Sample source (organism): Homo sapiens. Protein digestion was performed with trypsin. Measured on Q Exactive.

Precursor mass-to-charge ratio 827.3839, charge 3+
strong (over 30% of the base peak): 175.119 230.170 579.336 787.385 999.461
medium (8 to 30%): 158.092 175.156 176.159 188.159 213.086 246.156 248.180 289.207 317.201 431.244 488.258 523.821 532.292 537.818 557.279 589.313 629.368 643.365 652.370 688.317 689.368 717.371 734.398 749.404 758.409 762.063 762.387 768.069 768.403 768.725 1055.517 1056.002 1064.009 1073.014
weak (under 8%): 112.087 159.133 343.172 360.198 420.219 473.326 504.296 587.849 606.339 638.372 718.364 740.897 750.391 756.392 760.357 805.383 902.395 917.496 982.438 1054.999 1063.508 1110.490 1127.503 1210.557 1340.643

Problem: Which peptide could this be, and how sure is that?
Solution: [TMT6plex]-SNTGQK[TMT6plex]T[Phospho]QPDVMS[Phospho]QNAR - high, 99%

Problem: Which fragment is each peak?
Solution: {"y1": 175.119, "y2": 246.156, "y3": 360.198, "y4": 488.258, "b1": 317.201, "b2": 431.244, "b3": 532.292, "b4": 589.313, "b5": 717.371, "b6(2+)": 537.818, "y1-NH3": 158.092, "y3-NH3": 343.172, "y5-H3PO4": 557.279, "y6-H3PO4": 688.317, "y7-H3PO4": 787.385, "y9-H3PO4": 999.461, "b7-H3PO4(2+)": 579.336, "b8-H3PO4(2+)": 643.365, "b10-H3PO4(2+)": 749.404, "a1": 289.207, "a3": 504.296, "int. PD": 213.086, "imm(R-NH3)": 112.087, "tag ion": 230.170}

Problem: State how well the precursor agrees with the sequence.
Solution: The theoretical m/z is 827.3851, which gives an error of -1.4 ppm.

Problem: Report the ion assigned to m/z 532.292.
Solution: At m/z 532.292 the ion is b3, which denotes the first 3 residues (SNT), charge 1+.

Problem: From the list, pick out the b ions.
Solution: b1, b2, b3, b4, b5 and b6.